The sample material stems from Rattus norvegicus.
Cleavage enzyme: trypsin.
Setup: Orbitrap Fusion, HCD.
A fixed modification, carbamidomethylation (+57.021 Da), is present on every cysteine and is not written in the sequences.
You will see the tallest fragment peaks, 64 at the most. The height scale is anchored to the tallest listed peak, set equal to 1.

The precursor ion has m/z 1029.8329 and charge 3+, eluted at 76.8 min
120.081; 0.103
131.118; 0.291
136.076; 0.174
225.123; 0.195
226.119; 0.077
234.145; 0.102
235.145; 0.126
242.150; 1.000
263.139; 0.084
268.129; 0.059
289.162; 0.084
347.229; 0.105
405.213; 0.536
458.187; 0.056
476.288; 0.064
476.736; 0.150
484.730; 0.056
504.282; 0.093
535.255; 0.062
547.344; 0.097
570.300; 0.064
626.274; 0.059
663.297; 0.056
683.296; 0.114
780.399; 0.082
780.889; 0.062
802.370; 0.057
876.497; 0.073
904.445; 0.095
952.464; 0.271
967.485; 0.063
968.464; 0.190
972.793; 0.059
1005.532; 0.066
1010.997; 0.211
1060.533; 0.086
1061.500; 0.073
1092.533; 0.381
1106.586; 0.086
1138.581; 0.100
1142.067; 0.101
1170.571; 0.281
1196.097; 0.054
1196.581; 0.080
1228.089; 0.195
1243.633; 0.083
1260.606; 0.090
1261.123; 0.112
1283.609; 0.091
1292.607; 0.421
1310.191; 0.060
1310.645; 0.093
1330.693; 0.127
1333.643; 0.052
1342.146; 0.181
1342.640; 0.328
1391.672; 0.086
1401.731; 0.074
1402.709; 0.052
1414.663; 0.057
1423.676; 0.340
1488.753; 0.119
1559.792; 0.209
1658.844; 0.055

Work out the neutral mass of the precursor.
Take the m/z, subtract 1.00728, multiply what remains by 3, and you get 3086.477 Da.

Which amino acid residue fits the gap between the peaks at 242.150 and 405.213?
The gap comes to 163.063. The residue that fits is tyrosine (Y), residue mass 163.063.

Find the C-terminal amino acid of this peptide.
Lysine, i.e. K.

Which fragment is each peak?
y2 (234.145) | y3 (347.229) | y5 (547.344) | y8 (876.497) | y10 (1106.586) | y12 (1330.693) | y13 (1401.731) | y14 (1488.753) | y15 (1559.792) | y15++ (780.399) | y16 (1658.844) | y18++ (967.485) | y19++ (1010.997) | y20++ (1092.533) | y21++ (1142.067) | y22++ (1170.571) | y23++ (1228.089) | y24++ (1292.607) | y25++ (1342.146) | y26++ (1423.676) | b2 (242.150) | b3 (405.213) | b4 (504.282) | b8 (904.445) | y20-CH4SO++ (1060.533) | y22-CH4SO++ (1138.581) | y24-CH4SO++ (1260.606) | y24-H2O++ (1283.609) | y25-NH3++ (1333.643) | y26-CH4SO++ (1391.672) | y26-H2O++ (1414.663) | b2-NH3 (225.123) | a4 (476.288) | int. YV-CO (235.145) | int. YV (263.139) | immonium Y (136.076) | y25++ iso1 (1342.640)

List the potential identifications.
LQYVEDGVYSM[+15.9949]QVASASHTESLESLLSK
How sure: 0.99

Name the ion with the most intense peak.
That peak, m/z 242.150, is b2: the first 2 residues (LQ), charge 1+.

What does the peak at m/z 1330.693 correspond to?
Identity of m/z 1330.693: y12 - the last 12 residues (SHTESLESLLSK), charge 1+.

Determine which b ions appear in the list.
b2, b3, b4 and b8.